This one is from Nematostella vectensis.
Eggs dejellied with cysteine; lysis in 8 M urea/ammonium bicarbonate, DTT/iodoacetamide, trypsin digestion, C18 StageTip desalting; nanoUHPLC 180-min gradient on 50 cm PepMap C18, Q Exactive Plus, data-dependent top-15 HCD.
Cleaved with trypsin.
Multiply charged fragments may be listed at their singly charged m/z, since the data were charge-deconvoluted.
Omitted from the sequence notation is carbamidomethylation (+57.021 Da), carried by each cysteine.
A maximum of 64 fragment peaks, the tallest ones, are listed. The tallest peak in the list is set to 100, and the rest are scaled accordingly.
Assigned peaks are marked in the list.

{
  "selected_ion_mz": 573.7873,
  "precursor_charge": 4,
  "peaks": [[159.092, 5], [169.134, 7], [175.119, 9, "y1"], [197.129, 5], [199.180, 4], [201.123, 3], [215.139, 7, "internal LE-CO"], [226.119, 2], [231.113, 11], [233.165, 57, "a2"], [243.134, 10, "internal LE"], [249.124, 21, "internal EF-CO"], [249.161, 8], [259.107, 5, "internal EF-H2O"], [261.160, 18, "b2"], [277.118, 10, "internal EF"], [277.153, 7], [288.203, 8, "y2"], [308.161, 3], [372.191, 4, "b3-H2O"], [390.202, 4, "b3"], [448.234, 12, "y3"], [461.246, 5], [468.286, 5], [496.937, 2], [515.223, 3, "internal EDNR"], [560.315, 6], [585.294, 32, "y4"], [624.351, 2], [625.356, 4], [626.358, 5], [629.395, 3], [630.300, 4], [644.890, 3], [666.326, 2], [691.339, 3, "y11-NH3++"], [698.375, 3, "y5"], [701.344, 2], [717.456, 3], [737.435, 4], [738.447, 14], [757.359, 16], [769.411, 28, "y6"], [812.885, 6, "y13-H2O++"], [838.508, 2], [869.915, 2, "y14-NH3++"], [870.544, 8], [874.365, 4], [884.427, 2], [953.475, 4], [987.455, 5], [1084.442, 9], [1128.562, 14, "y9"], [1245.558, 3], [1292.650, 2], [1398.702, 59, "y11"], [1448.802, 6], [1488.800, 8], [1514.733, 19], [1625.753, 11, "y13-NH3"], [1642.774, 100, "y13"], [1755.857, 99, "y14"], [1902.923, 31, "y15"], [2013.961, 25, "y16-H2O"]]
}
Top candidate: FLEFLEDNRPFDALHCLR 99%
Formula: C104H154N28O29S | Protein: CTLH domain-containing protein (NEMVEDRAFT_v1g238595, A7RIR9) | Position in protein: 121-138 | Measured neutral mass: 2291.120 Da | Stretches of unproven order: F1-L2, E6-D7, N8-R9, P10-D12